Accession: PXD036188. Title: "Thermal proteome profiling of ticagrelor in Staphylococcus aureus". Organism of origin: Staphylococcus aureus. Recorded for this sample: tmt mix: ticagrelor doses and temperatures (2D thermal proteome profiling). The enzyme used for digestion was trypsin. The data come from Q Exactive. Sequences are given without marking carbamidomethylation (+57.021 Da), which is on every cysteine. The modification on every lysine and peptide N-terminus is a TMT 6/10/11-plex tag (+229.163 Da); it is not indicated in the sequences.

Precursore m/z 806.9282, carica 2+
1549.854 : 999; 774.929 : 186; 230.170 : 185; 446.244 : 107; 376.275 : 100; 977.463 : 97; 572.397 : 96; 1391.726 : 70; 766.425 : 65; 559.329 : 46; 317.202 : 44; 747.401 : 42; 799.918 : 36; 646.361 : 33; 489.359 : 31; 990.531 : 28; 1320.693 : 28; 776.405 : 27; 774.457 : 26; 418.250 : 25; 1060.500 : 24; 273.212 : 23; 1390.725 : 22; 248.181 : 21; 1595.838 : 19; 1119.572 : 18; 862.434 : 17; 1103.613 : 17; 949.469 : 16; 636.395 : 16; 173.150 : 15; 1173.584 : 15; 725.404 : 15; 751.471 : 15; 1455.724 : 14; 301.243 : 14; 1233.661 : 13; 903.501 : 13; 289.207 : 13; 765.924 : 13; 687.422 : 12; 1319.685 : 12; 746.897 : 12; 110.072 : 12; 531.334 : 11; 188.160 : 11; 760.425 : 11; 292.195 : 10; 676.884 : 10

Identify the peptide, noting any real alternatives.
SELSESDM(ox)IK
ID confidence: very high, 99%

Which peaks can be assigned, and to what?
{"774.93": "precursor-CH4SO++", "230.17": "tag ion", "446.24": "b2", "376.28": "y1", "977.46": "b7", "572.40": "y3-CH4SO", "559.33": "b3", "317.20": "b1", "646.36": "b4", "489.36": "y2", "990.53": "y7-CH4SO", "774.46": "y5-CH4SO", "418.25": "a2", "1060.50": "b8-CH4SO", "862.43": "b6", "1103.61": "y8-CH4SO", "949.47": "a7", "636.40": "y3", "1173.58": "b9-CH4SO", "903.50": "y6-CH4SO", "289.21": "a1", "687.42": "y4-CH4SO", "531.33": "a3"}

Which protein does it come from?
Redox-sensing transcriptional repressor Rex (rex, P60385), residues 77 to 86.

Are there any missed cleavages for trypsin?
None were missed.